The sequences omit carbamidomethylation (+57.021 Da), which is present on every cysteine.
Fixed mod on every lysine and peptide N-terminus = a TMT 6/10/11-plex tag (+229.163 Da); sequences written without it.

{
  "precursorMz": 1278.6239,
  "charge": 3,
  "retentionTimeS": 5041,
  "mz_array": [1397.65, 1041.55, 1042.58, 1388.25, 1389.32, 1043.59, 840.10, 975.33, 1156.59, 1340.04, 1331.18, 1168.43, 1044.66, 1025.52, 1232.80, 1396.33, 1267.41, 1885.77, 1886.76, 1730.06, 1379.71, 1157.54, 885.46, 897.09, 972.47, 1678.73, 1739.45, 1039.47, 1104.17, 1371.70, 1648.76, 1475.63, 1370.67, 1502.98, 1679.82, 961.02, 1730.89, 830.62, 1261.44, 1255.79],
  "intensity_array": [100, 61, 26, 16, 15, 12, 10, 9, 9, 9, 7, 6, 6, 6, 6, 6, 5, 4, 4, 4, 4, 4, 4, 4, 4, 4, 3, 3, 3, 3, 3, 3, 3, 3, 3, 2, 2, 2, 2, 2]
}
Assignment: QLNQTASAPNHTADNGVGAEEETLDPNQYYK
ID confidence: 90%
Modifications: only the fixed ones
Precursor mass error: -1.2 ppm
Bond coverage: 11 of 30
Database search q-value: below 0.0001
From protein: Lysine--tRNA ligase (Kars1, Q99MN1)
Residues: 46-76
Observed mass: 3832.850 Da
Peak annotations: {"840.10": "b14++", "885.46": "b6", "897.09": "b15++", "972.47": "b7", "975.33": "b17++", "1025.52": "b8-H2O", "1041.55": "y6", "1042.58": "y6 M+1", "1156.59": "y7", "1157.54": "y7 M+1", "1232.80": "b22++", "1340.04": "b24++", "1370.67": "y9", "1388.25": "b25-H2O++", "1396.33": "y23++", "1397.65": "b25++", "1502.98": "b27++", "1648.76": "b29++", "1678.73": "b14", "1679.82": "b14 M+1", "1885.77": "y14", "1886.76": "y14 M+1"}

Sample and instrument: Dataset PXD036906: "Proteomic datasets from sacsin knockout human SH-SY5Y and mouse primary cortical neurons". Source organism: Mus musculus. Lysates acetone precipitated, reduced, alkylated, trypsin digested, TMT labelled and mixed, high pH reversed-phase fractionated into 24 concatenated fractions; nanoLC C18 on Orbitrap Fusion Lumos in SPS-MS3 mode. Protease used: trypsin. Fragmentation technique: CID. Fragment tolerance: 0.5 m/z.